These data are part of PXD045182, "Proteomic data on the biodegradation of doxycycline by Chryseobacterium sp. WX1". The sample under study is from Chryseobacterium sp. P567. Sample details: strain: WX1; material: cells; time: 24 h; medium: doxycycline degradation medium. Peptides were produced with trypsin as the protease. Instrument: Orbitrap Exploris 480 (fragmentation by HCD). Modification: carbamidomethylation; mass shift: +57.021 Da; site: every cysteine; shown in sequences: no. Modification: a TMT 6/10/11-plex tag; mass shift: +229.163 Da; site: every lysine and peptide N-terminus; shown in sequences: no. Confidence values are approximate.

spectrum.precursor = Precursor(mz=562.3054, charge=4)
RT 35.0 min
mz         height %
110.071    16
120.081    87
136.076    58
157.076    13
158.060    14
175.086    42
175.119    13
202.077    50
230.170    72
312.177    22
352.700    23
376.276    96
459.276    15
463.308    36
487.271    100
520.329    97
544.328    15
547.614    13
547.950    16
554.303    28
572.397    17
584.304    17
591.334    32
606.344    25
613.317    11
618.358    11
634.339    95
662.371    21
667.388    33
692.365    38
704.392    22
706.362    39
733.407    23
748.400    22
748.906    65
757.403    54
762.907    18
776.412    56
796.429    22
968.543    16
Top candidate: AGEFVYDRPFLW[Oxidation]GSK
P(correct): 0.90
PTMs: oxidation on W12; Theoretical neutral mass: 2245.1937 Da; Precursor error: -0.6 ppm; Intensity explained: 62%; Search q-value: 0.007; Observed mass: 2245.192 Da
Fragment ions: 120.08 -> imm(F), 136.08 -> imm(Y), 230.17 -> intact tag, 352.70 -> y4-H2O 2+, 376.28 -> y1, 459.28 -> a3, 463.31 -> y2, 487.27 -> b3, 520.33 -> y3, 584.30 -> b8 2+, 606.34 -> a4, 618.36 -> y8 2+, 634.34 -> b4, 704.39 -> y4-H2O, 706.36 -> b10 2+, 733.41 -> b5, 748.40 -> y10-H2O 2+, 757.40 -> y10 2+, 762.91 -> b11 2+